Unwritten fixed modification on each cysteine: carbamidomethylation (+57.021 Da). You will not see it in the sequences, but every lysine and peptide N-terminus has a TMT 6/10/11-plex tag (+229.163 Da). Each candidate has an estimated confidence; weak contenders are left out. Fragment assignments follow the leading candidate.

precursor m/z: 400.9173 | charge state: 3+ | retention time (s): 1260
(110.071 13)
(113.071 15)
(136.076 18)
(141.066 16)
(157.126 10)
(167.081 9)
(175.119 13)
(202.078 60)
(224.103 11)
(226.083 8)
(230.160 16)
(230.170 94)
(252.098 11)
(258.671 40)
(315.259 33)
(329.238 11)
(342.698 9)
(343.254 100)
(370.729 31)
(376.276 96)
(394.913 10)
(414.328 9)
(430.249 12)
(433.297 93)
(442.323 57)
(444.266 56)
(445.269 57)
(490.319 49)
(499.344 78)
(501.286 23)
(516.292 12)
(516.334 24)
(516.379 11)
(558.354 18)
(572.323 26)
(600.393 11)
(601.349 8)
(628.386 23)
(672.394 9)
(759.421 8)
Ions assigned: 376.276 y1, 433.297 y2, 490.319 y3, 759.421 y6, 343.254 b1, 442.323 b2, 499.344 b3, 628.386 b4, 342.698 y5-H2O 2+, 315.259 a1, 414.328 a2, 600.393 a4, 394.913 prec-H2O 3+, 113.071 int. T(-18.01)G-CO, 141.066 int. T(-18.01)G, 230.170 whole tag
Proposed peptide: IVGET(-18.01)GGK, 90%
Calculated mass: 1199.7280 Da; Error: +1.7 ppm; Bonds covered: 7 of 7; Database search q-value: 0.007; Stretches of unproven order: none

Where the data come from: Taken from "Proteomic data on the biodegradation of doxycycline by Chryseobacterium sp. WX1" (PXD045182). The biological source of the sample is Chryseobacterium sp. P567. Sample conditions: strain: WX1; material: cells; time: 24 h; medium: doxycycline degradation medium. Digestion of the proteins employed trypsin. The peptide ions were fragmented by HCD; the mass spectrometer was Orbitrap Exploris 480.